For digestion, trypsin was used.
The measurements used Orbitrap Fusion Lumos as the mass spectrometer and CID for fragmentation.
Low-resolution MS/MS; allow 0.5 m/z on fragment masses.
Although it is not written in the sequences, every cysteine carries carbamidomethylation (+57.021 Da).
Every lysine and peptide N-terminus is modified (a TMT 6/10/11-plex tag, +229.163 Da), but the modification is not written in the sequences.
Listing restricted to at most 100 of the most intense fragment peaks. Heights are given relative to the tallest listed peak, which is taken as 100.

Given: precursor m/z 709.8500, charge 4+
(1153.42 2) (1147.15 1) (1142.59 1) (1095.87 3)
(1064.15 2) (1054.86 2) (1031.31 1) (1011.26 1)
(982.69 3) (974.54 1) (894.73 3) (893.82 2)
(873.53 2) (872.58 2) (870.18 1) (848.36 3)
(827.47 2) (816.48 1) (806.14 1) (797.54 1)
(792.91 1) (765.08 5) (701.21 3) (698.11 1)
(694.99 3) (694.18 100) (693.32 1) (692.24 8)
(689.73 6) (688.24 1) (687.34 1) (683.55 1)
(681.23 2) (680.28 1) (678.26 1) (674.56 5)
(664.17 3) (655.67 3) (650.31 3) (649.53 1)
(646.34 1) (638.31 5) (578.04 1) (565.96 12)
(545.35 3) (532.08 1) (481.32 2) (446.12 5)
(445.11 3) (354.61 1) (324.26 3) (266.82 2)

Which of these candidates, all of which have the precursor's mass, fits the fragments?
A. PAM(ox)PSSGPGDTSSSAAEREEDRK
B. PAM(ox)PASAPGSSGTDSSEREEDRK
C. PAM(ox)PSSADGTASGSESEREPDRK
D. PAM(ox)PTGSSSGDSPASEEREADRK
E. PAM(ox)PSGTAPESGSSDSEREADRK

The answer is PAM(ox)PSSGPGDTSSSAAEREEDRK, option A. The b and y ion matches total 21 for A, 10 for B, 15 for C, 10 for D and 10 for E.

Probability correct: 99%
Peak annotations: 266.82 [y2^2+] | 324.26 [y3^2+] | 545.35 [b3] | 565.96 [y13^3+] | 655.67 [y16^3+] | 674.56 [y17^3+] | 873.53 [b7] | 982.69 [y16^2+]